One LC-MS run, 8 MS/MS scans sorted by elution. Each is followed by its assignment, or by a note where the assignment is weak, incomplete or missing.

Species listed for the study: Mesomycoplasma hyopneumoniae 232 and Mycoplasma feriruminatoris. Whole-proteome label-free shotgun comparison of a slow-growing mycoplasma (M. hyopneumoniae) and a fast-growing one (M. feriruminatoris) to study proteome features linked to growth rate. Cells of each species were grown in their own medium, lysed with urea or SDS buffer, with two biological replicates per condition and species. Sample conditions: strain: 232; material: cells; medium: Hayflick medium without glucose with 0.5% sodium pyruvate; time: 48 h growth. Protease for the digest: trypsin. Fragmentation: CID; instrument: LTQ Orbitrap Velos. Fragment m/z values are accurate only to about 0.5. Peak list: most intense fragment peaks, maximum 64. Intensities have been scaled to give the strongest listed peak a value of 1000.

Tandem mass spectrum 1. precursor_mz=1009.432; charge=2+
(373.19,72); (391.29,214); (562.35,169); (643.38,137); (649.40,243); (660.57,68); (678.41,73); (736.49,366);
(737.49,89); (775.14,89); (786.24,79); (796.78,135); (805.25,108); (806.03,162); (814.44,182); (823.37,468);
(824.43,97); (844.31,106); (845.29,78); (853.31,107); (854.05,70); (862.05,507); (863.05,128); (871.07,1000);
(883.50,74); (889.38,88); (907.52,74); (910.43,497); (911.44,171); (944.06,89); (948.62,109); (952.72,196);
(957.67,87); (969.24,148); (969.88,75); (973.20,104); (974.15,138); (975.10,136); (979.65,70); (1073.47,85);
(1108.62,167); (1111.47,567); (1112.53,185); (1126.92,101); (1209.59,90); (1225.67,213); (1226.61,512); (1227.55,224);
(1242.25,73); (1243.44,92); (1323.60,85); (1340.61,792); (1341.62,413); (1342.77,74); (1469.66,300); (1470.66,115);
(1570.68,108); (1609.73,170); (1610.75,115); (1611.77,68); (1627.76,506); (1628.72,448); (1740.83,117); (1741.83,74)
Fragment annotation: 562.35 [y5], 649.40 [y6], 736.49 [y7], 823.37 [y8], 910.43 [y9], 1111.47 [y11], 1226.61 [y12], 1340.61 [y13], 1469.66 [y14], 1570.68 [y15], 786.24 [y15^2], 1627.76 [y16], 814.44 [y16^2], 1740.83 [y17], 871.07 [y17^2], 952.72 [y18^2], 391.29 [b3], 678.41 [b6], 907.52 [b8], 1108.62 [b10], 979.65 [y10-18], 1209.59 [y12-17], 1323.60 [y13-17], 1609.73 [y16-18], 862.05 [y17-18^2], 373.19 [b3-18], 889.38 [b8-18], 737.49 [y7 13C], 824.43 [y8 13C], 911.44 [y9 13C], 1112.53 [y11 13C], 1227.55 [y12 13C], 1341.62 [y13 13C], 1470.66 [y14 13C], 1628.72 [y16 13C], 1741.83 [y17 13C]
Assignment: NYLGTENN[Deamidated]NSSSSSGTEQK
Est. probability: 0.70
Next best: NYLGTENNN[Deamidated]SSSSSGTEQK, probability 0.20; NYLGTEN[Deamidated]NNSSSSSGTEQK, probability 0.10
The peaks do not settle the modification site.
Source protein: P146 adhesin like-protein, p97 paralog (p146, Q5ZZM3)

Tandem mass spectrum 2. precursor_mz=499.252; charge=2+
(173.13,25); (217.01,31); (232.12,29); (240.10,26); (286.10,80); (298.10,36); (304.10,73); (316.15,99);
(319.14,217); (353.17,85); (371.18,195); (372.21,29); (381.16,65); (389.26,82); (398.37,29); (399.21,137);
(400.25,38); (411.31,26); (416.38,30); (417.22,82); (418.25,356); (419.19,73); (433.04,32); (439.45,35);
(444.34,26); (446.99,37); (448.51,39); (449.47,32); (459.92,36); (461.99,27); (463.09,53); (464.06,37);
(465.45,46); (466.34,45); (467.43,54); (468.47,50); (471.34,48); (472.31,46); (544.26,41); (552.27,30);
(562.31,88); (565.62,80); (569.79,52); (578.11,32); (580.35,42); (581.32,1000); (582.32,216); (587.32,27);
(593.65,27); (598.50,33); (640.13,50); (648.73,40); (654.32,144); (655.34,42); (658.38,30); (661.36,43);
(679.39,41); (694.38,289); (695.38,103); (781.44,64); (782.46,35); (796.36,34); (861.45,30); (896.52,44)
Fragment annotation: 232.12 [y2], 319.14 [y3], 418.25 [y4], 581.32 [y5], 694.38 [y6], 781.44 [y7], 896.52 [y8], 217.01 [b2], 304.10 [b3], 417.22 [b4], 580.35 [b5], 679.39 [b6], 286.10 [b3-18], 399.21 [b4-18], 562.31 [b5-18], 661.36 [b6-18], 552.27 [a5], 419.19 [y4 13C], 582.32 [y5 13C], 695.38 [y6 13C], 782.46 [y7 13C]
Assignment: TN[Deamidated]SIYVSGR
Est. probability: 0.99
Monoisotopic mass: 996.4876 Da
Intensity explained: 60%
Source protein: Small ribosomal subunit protein uS2 (rpsB, Q601Z3)
Residues the ladder does not order: G8-R9

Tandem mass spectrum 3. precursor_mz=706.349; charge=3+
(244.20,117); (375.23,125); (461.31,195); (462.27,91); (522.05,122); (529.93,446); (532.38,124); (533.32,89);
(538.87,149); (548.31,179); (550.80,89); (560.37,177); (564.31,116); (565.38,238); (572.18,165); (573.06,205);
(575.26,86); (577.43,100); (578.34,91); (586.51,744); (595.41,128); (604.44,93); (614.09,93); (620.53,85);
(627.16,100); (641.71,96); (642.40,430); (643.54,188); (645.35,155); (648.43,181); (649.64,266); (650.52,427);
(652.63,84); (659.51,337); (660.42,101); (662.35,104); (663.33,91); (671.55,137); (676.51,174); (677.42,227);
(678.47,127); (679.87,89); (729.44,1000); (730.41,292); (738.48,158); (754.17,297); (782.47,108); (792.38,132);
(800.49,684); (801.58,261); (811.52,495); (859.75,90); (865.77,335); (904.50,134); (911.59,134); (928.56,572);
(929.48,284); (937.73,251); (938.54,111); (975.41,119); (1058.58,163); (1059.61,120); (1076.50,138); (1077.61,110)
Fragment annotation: 244.20 [y2], 642.40 [y6], 729.44 [y7], 800.49 [y8], 928.56 [y9], 572.18 [y11^2], 904.50 [b9], 975.41 [b10], 1076.50 [b11], 538.87 [b11^2], 595.41 [b12^2], 659.51 [b13^2], 738.48 [b15^2], 937.73 [b19^2], 782.47 [y8-18], 529.93 [b11-18^2], 586.51 [b12-18^2], 650.52 [b13-18^2], 643.54 [y6 13C], 730.41 [y7 13C], 801.58 [y8 13C], 929.48 [y9 13C], 1077.61 [b11 13C]
Assignment: SSDSAKNN[Deamidated]VATIQASPETAPK
Est. probability: 0.35
Next best: SSDSAKN[Deamidated]NVATIQASPETAPK, probability 0.35; another sequence or form, probability 0.30
The peaks do not settle the modification site.

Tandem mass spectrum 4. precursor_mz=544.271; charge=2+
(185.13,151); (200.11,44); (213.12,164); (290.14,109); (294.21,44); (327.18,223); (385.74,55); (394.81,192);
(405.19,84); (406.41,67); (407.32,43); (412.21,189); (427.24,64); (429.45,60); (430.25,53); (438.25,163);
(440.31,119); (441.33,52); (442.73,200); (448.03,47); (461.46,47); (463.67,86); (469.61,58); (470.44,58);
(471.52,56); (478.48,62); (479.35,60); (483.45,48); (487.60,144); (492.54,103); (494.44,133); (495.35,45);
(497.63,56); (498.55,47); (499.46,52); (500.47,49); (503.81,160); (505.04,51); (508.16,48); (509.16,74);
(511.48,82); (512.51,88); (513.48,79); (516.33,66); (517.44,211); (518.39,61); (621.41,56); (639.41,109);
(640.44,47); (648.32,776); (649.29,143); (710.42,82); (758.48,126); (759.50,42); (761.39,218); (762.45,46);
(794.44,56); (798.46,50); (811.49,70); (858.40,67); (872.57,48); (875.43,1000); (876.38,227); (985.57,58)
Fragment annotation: 290.14 [y2], 405.19 [y3], 648.32 [y5], 761.39 [y6], 875.43 [y7], 438.25 [y7^2], 213.12 [b2], 327.18 [b3], 440.31 [b4], 798.46 [b7], 858.40 [y7-17], 185.13 [a2], 649.29 [y5 13C], 762.45 [y6 13C], 876.38 [y7 13C]
Assignment: LVNINEN[Deamidated]DR
Est. probability: 0.95
Next best: LVNIN[Deamidated]ENDR, probability 0.05
The peaks do not settle the modification site.
Monoisotopic mass: 1086.5306 Da
Intensity explained: 48%
Source protein: PB1 domain-containing protein (mhp683, Q5ZZM4)
Residues the ladder does not order: L1-V2, N5-E6, D8-R9

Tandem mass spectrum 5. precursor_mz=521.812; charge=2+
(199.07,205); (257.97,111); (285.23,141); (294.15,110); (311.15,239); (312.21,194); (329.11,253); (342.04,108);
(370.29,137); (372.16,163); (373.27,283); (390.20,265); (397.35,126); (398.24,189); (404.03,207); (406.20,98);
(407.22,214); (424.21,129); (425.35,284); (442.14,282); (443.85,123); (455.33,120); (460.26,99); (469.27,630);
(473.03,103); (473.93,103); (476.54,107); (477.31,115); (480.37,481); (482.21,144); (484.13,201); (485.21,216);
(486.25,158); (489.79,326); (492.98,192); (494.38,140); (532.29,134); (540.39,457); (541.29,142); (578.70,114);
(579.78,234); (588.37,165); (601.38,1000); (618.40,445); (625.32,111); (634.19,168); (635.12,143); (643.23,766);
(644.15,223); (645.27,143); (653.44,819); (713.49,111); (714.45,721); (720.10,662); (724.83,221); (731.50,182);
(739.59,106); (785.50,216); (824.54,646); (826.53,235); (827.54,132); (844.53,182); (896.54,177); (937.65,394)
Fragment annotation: 390.20 [y4], 618.40 [y6], 731.50 [y7], 844.53 [y8], 199.07 [b2], 425.35 [b4], 540.39 [b5], 653.44 [b6], 824.54 [b8], 937.65 [b9], 714.45 [y7-17], 826.53 [y8-18], 397.35 [a4], 541.29 [b5 13C]
Assignment: VVLLDLGNLS
Est. probability: 0.99
Monoisotopic mass: 1041.6070 Da
Intensity explained: 32%
Source protein: PB1 domain-containing protein (mhp683, Q5ZZM4)
Residues the ladder does not order: G7-N8

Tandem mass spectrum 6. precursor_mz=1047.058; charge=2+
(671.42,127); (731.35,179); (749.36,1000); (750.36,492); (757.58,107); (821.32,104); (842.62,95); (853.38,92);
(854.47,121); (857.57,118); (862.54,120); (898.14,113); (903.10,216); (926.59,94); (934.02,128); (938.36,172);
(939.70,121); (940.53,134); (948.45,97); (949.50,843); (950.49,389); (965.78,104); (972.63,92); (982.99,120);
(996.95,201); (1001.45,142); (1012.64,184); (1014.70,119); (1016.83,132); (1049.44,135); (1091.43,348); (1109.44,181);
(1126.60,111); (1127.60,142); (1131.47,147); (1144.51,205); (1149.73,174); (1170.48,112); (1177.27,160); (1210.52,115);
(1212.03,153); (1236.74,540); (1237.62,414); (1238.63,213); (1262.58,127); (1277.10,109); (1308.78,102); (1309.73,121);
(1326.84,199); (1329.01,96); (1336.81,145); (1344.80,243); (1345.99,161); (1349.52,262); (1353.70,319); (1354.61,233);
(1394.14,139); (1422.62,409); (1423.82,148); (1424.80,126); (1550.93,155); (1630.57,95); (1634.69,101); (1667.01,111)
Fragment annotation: 749.36 [y7], 862.54 [y8], 949.50 [y9], 1149.73 [y11], 1236.74 [y12], 1422.62 [y14], 1550.93 [y15], 671.42 [b6], 857.57 [b8], 1144.51 [b11], 1344.80 [b13], 731.35 [y7-18], 926.59 [b9-18], 1126.60 [b11-18], 1127.60 [b11-17], 1326.84 [b13-18], 750.36 [y7 13C], 950.49 [y9 13C], 1237.62 [y12 13C], 1345.99 [b13 13C]
Assignment: IN[Deamidated]LSNQSVSTVSLPFLGMGK
Est. probability: 0.55
Next best: INLSN[Deamidated]QSVSTVSLPFLGMGK, probability 0.25; another sequence or form, probability 0.20
The peaks do not settle the modification site.

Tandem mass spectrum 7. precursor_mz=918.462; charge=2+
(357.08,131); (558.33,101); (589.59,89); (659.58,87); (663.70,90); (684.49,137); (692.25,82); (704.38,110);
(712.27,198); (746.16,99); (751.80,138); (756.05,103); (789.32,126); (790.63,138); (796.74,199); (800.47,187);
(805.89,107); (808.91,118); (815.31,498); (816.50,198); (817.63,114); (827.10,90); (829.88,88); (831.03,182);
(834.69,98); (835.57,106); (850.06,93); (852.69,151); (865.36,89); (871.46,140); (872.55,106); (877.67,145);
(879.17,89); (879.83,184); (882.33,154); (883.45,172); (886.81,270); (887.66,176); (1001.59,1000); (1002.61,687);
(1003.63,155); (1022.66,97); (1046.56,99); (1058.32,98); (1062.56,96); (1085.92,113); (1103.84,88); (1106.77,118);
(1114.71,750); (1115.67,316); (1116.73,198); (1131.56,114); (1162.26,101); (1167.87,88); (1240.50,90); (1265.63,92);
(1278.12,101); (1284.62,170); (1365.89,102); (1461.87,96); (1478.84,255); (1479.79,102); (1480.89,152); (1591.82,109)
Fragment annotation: 684.49 [y5], 815.31 [y6], 1001.59 [y8], 1114.71 [y9], 1478.84 [y12], 1591.82 [y13], 796.74 [y13^2], 357.08 [b3], 558.33 [b5], 1265.63 [b11], 1461.87 [y12-17], 704.38 [b6-17], 1002.61 [y8 13C], 1115.67 [y9 13C], 1479.79 [y12 13C]
Assignment: NELNSYISVMNFIYK selected as M+1
Est. probability: 0.99
Monoisotopic mass: 1833.8971 Da
Intensity explained: 43%
Source protein: Lipoprotein (mhp695, Q5ZZL3)
Residues the ladder does not order: N1-E2, N4-S5, S8-V9, F12-K15

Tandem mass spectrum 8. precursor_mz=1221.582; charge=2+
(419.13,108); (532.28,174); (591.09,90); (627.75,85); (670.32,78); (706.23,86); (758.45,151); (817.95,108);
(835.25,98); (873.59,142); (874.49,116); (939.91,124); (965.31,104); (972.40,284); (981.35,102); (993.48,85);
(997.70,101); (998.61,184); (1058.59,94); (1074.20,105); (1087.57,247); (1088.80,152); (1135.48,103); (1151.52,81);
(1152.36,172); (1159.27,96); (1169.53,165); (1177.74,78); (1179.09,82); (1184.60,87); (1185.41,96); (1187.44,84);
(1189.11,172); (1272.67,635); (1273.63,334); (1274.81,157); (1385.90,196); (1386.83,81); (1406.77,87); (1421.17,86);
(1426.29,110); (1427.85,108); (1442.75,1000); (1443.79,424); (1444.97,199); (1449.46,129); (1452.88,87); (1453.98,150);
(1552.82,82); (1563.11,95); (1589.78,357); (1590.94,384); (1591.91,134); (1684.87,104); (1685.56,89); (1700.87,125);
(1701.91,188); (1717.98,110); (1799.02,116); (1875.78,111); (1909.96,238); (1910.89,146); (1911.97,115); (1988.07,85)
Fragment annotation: 532.28 [y5], 758.45 [y7], 873.59 [y8], 972.40 [y9], 1087.57 [y10], 1272.67 [y12], 1442.75 [y14], 1589.78 [y15], 1717.98 [y16], 1169.53 [b10], 1909.96 [b17], 1184.60 [y11-17], 1700.87 [y16-17], 706.23 [b6-18], 835.25 [b7-17], 981.35 [b8-18], 1151.52 [b10-18], 1152.36 [b10-17], 419.13 [y4 or a4], 1273.63 [y12 13C], 1443.79 [y14 13C], 1590.94 [y15 13C], 1910.89 [b17 13C]
Assignment: DESDNYQFGLANDVDLIIQGSK selected as M+1
Est. probability: 0.95
Monoisotopic mass: 2440.1394 Da
Intensity explained: 55%
Source protein: DUF1410 domain-containing protein (mhp446, Q600K9)
Residues the ladder does not order: D1-Y6, G9-L10, A11-N12, I18-K22